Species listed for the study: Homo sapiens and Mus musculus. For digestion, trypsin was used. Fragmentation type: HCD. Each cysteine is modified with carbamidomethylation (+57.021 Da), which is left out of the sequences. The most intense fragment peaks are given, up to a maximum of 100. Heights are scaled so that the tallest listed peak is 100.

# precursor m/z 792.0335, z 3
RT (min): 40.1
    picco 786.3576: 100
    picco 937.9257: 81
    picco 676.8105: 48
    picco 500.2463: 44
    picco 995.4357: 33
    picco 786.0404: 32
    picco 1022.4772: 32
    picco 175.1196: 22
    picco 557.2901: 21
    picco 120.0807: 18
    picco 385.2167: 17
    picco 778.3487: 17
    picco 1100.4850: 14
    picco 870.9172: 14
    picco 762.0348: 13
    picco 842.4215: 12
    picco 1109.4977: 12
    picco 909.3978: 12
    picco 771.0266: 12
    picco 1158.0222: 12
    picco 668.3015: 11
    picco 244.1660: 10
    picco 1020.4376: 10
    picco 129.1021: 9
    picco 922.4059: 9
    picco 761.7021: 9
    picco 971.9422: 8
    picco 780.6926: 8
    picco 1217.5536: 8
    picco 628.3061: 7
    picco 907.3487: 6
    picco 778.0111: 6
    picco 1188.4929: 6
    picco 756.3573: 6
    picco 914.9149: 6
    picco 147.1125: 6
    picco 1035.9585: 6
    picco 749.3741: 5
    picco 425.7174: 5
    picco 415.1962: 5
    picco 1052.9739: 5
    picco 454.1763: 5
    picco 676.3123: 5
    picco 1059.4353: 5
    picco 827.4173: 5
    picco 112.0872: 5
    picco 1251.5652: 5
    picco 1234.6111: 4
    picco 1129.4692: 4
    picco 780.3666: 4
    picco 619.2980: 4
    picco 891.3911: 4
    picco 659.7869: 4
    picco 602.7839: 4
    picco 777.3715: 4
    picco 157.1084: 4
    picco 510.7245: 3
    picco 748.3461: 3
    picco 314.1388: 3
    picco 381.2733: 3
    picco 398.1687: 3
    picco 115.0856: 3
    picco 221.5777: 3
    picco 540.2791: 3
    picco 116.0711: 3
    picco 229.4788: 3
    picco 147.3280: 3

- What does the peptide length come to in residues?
  A total of 19 residues.

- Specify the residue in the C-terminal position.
  Arginine, symbol R.

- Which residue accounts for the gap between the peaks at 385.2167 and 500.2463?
  The residue matching the gap of 115.0296 is aspartate (D), residue mass 115.0269.

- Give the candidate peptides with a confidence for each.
  RIDDGHRLCNDLMSCVQER - secure, 99%

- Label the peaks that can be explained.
  112.0872  immonium R-NH3
157.1084  y1-H2O
175.1196  y1
385.2167  b3
415.1962  y3-NH3
425.7174  b7 2+
500.2463  b4
619.2980  b10 2+
668.3015  b11-NH3 2+
676.3123  b6-H2O
676.8105  b11 2+
778.3487  y6
786.0404  prec-H2O 3+
786.3576  prec-NH3 3+
891.3911  y7-H2O
909.3978  y7
922.4059  b15 2+
937.9257  y15 2+
971.9422  b16 2+
995.4357  y16 2+
1022.4772  y8
1035.9585  b17 2+
1100.4850  b18 2+
1109.4977  y18 2+
1251.5652  y10

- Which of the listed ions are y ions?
  y1, y6, y7, y8, y10, y15, y16 and y18.

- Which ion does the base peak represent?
  The ion observed at m/z 786.3576 is prec-NH3 3+. It represents the whole peptide after loss of ammonia.